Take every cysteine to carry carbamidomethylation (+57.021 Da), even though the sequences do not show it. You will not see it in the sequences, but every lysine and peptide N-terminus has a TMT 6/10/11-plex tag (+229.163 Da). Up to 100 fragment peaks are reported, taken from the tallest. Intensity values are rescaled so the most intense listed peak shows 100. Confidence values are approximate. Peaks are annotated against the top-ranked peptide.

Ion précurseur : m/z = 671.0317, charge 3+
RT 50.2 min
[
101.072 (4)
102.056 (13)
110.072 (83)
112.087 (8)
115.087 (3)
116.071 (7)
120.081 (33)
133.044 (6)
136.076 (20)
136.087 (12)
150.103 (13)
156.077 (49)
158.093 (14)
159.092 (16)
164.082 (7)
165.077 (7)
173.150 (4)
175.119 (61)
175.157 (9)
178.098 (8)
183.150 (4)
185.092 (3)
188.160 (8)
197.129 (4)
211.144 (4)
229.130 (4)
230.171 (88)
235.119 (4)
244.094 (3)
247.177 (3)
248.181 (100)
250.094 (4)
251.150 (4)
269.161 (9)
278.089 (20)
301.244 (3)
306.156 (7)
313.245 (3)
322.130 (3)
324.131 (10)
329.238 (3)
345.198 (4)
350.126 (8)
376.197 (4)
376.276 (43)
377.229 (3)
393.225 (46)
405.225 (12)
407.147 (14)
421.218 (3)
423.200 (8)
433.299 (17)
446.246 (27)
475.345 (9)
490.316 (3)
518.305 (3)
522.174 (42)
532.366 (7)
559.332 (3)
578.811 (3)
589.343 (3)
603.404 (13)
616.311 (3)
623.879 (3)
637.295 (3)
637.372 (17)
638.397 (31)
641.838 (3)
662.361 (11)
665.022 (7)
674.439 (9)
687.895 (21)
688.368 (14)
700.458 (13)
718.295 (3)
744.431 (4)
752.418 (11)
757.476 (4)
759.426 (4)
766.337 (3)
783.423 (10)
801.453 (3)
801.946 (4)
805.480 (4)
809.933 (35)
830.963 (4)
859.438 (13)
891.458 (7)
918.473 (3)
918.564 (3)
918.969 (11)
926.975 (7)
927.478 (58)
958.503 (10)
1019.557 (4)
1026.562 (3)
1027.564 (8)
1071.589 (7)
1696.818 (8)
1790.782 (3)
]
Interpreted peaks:
y1 +R 175.12
y3 +FA 393.23
y5 +ED 637.30
y6 +E 766.34
y9++ +ISK 662.36
y11++ +IE 783.42
b2 +TD 446.25
b3 +I 559.33
b4 +E 688.37
b5 +I 801.45
b8++ +SKE 687.90
b9++ +E 752.42
b10++ +D 809.93
y1-NH3 158.09
y2-NH3 229.13
y3-NH3 376.20
precursor-H2O+++ 665.02
imm(E) 102.06
imm(R-NH3) 112.09
imm(F) 120.08
tag ion 230.17
Best hit: TDIEISKEEDFAR
Est. probability: 99%
Mods: only the fixed ones | Calculated monoisotopic mass: 2010.0675 Da | Mass error: +2.9 ppm | Explained intensity: 32% | Bond coverage: 9 of 12

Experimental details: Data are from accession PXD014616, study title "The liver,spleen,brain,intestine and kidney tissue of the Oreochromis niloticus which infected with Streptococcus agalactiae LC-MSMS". The sample was prepared from Oreochromis niloticus niloticus. Sample details: fraction: 5. Digested with trypsin. Spectra from Q Exactive, fragmentation method HCD.